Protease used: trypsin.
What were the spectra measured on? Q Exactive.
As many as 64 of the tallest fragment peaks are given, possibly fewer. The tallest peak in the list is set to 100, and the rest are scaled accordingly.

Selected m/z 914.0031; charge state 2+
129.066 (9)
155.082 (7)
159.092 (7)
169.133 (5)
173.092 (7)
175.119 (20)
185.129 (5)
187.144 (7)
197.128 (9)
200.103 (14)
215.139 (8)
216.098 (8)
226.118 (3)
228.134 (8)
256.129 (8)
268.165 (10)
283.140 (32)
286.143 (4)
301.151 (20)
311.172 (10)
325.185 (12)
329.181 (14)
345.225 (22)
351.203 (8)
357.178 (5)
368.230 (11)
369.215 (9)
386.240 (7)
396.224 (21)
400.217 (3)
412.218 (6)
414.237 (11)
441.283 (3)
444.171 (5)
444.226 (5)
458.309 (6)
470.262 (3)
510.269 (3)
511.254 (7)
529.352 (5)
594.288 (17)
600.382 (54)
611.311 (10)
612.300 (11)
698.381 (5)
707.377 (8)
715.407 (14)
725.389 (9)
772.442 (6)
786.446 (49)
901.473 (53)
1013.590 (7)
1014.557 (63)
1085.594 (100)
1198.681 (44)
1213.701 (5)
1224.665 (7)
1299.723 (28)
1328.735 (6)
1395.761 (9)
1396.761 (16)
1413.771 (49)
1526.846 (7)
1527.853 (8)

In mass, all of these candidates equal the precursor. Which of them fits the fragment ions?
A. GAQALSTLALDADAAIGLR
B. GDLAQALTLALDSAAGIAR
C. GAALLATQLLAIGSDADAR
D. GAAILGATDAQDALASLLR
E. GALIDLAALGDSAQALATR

Candidate A, GAQALSTLALDADAAIGLR.

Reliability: 98%
Peak labels: b2 129.07 | y1 175.12 | internal AL 185.13 | internal TL-CO 187.14 | internal TL-H2O 197.13 | internal AQ 200.10 | internal TL 215.14 | y3 345.23 | internal QALS 400.22 | y4-NH3 441.28 | y4 458.31 | b6-H2O 510.27 | b6-NH3 511.25 | y5 529.35 | y6 600.38 | b7-H2O 611.31 | b7-NH3 612.30 | y7-NH3 698.38 | y7 715.41 | b8-NH3 725.39 | y8 786.45 | y9 901.47 | y10 1014.56 | y11 1085.59 | y12 1198.68 | y13 1299.72